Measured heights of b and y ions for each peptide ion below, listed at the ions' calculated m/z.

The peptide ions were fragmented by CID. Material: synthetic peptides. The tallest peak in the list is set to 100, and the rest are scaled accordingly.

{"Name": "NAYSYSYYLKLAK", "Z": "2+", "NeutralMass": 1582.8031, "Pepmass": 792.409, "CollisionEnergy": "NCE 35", "peaks": [[331.234, 18, "y3"], [349.151, 23, "b3"], [436.183, 7, "b4"], [459.329, 10, "y4"], [572.413, 7, "y5"], [574.821, 6, "y9(2+)"], [599.246, 2, "b5"], [618.337, 9, "y10(2+)"], [627.295, 1, "b10(2+)"], [683.838, 1, "b11(2+)"], [686.278, 3, "b6"], [699.869, 100, "y11(2+)"], [719.356, 2, "b12(2+)"], [735.476, 43, "y6"], [849.341, 2, "b7"], [898.540, 25, "y7"], [985.572, 57, "y8"], [1012.405, 4, "b8"], [1125.489, 6, "b9"], [1148.635, 40, "y9"], [1235.667, 87, "y10"], [1253.584, 5, "b10"], [1366.668, 12, "b11"], [1398.730, 26, "y11"], [1437.705, 15, "b12"]]}

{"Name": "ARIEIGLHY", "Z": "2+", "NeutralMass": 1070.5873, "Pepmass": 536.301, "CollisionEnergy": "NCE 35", "peaks": [[182.081, 2, "y1"], [228.146, 2, "b2"], [301.668, 1, "y5(2+)"], [319.140, 23, "y2"], [320.692, 2, "b6(2+)"], [422.732, 2, "y7(2+)"], [432.224, 51, "y3"], [445.764, 100, "b8(2+)"], [470.272, 10, "b4"], [489.246, 5, "y4"], [583.356, 5, "b5"], [602.330, 6, "y5"], [640.378, 7, "b6"], [753.462, 92, "b7"], [844.456, 3, "y7"], [890.521, 4, "b8"]]}

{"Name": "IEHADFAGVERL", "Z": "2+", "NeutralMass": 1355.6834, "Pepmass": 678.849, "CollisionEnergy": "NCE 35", "peaks": [[288.203, 2, "y2"], [380.193, 8, "b3"], [417.246, 4, "y3"], [451.230, 5, "b4"], [516.314, 2, "y4"], [557.786, 100, "y10(2+)"], [566.257, 9, "b5"], [573.336, 14, "y5"], [613.302, 18, "b11(2+)"], [622.307, 13, "y11(2+)"], [644.373, 12, "y6"], [713.325, 5, "b6"], [784.362, 8, "b7"], [791.441, 16, "y7"], [841.384, 1, "b8"], [906.468, 23, "y8"], [940.452, 3, "b9"], [977.505, 21, "y9"], [1069.495, 2, "b10"], [1114.564, 5, "y10"]]}

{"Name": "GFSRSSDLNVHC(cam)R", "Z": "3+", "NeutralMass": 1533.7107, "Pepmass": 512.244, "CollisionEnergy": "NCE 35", "peaks": [[175.119, 7, "y1"], [205.097, 3, "b2"], [236.608, 18, "y3(2+)"], [286.142, 18, "y4(2+)"], [311.651, 1, "b6(2+)"], [335.150, 29, "y2"], [343.164, 18, "y5(2+)"], [369.164, 4, "b7(2+)"], [399.706, 88, "y6(2+)"], [425.706, 4, "b8(2+)"], [448.230, 9, "b4"], [457.219, 3, "y7(2+)"], [472.209, 100, "y3"], [482.728, 22, "b9(2+)"], [500.735, 44, "y8(2+)"], [532.262, 9, "b10(2+)"], [535.262, 3, "b5"], [544.251, 4, "y9(2+)"], [571.277, 37, "y4"], [600.791, 12, "b11(2+)"], [622.294, 6, "b6"], [665.818, 10, "y11(2+)"], [680.807, 7, "b12(2+)"], [685.320, 38, "y5"], [737.321, 97, "b7"], [739.352, 10, "y12(2+)"], [798.404, 7, "y6"], [850.405, 15, "b8"], [964.448, 26, "b9"], [1063.517, 9, "b10"]]}

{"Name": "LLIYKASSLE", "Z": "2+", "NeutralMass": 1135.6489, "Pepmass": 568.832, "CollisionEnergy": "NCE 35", "peaks": [[227.175, 31, "b2"], [261.145, 3, "y2"], [340.259, 11, "b3"], [348.177, 4, "y3"], [435.209, 3, "y4"], [438.763, 2, "b8(2+)"], [455.748, 24, "y8(2+)"], [495.305, 9, "b9(2+)"], [503.323, 9, "b4"], [506.246, 6, "y5"], [512.290, 2, "y9(2+)"], [631.418, 3, "b5"], [634.341, 14, "y6"], [702.455, 4, "b6"], [789.487, 11, "b7"], [797.404, 57, "y7"], [876.519, 5, "b8"], [910.488, 100, "y8"], [989.603, 17, "b9"], [1023.572, 3, "y9"]]}

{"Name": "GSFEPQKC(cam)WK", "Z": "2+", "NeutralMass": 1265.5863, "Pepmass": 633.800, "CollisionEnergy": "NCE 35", "peaks": [[292.129, 3, "b3"], [333.192, 5, "y2"], [375.192, 3, "y5(2+)"], [421.172, 6, "b4"], [423.718, 17, "y6(2+)"], [488.239, 3, "y7(2+)"], [493.223, 14, "y3"], [560.748, 2, "b9(2+)"], [561.774, 20, "y8(2+)"], [605.290, 8, "y9(2+)"], [621.318, 7, "y4"], [646.283, 2, "b6"], [749.376, 3, "y5"], [774.378, 2, "b7"], [846.429, 100, "y6"], [934.409, 7, "b8"], [975.472, 7, "y7"], [1120.488, 11, "b9"], [1122.540, 2, "y8"]]}

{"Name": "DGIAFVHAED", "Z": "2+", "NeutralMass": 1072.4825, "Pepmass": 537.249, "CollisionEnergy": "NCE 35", "peaks": [[263.087, 1, "y2"], [285.630, 2, "y5(2+)"], [286.140, 27, "b3"], [334.124, 3, "y3"], [357.177, 16, "b4"], [370.690, 1, "b7(2+)"], [394.682, 1, "y7(2+)"], [406.208, 2, "b8(2+)"], [451.224, 12, "y8(2+)"], [470.730, 48, "b9(2+)"], [471.183, 31, "y4"], [479.735, 6, "y9(2+)"], [504.245, 32, "b5"], [570.252, 23, "y5"], [603.314, 9, "b6"], [717.320, 40, "y6"], [740.373, 4, "b7"], [788.357, 100, "y7"], [811.410, 5, "b8"], [901.441, 2, "y8"], [940.452, 17, "b9"]]}

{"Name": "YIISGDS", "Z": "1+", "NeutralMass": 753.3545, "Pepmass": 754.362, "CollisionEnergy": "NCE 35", "peaks": [[277.155, 25, "b2"], [278.098, 2, "y3"], [365.130, 29, "y4"], [390.239, 24, "b3"], [477.271, 21, "b4"], [478.214, 64, "y5"], [534.292, 15, "b5"], [591.298, 1, "y6"], [649.319, 100, "b6"]]}